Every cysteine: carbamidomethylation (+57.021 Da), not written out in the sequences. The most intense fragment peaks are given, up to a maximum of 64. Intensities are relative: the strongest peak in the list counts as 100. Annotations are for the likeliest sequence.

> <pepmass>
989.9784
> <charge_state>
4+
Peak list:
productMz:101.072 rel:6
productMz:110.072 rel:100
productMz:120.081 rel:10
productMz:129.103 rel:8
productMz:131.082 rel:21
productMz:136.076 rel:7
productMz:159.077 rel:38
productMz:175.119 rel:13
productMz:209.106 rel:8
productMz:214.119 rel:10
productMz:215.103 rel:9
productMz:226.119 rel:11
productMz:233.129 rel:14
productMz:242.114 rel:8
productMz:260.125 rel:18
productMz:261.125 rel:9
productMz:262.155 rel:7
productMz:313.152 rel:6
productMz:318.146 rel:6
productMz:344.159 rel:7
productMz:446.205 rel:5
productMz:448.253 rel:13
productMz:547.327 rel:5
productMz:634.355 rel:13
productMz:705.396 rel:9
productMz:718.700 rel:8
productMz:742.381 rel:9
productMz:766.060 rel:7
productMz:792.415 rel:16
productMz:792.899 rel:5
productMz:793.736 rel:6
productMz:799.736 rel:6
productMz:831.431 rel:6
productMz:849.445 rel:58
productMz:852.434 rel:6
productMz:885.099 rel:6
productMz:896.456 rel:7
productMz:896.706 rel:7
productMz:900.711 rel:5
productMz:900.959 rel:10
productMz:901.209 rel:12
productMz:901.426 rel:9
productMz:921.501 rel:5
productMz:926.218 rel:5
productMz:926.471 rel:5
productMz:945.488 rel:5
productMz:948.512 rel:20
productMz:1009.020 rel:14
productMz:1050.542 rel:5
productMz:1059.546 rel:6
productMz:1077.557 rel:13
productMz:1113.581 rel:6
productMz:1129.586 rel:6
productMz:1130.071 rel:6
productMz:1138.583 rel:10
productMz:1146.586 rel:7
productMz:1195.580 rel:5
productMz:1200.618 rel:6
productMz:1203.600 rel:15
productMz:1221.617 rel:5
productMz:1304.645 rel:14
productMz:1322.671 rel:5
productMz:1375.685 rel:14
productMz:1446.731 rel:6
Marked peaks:
imm Q	101.072
imm H	110.072
a2	131.082
imm Y	136.076
b2	159.077
y1	175.119
int. HA	209.106
int. PY-CO	233.129
b3-H2O	242.114
b3	260.125
int. PY	261.125
y2	262.155
int. PYG	318.146
int. PYGQ	446.205
y4	448.253
y5	547.327
y6	634.355
y7	705.396
y8	792.415
y9-H2O	831.431
y9	849.445
b25+++	852.434
y10	948.512
y11-H2O	1059.546
y11	1077.557
b22-H2O++	1129.586
b22-NH3++	1130.071
b22++	1138.583
y12-H3PO4	1146.586
y13-H3PO4	1203.600
y14-H3PO4	1304.645
y15-H3PO4	1375.685
y16-H3PO4	1446.731
Rank 1: SATPYGQNHAGSAIPRPVLETQHAATGS(ph)EVGSASVSVSR (moderate, 75%); alternatively SATPYGQNHAGSAIPRPVLETQHAAT(ph)GSEVGSASVSVSR (very weak, 10%); alternatively other (very weak, 15%)
Source protein: Mitochondrial ribosomal protein subunit S4 (NCU10311, A7UXE7) | Taxon: Neurospora crassa | Measured neutral mass: 3955.884 Da

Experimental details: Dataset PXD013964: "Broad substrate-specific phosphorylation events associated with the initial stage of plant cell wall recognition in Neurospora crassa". The material is from Neurospora crassa. Proteolysis was carried out with trypsin. The experiment used Q Exactive as its mass spectrometer.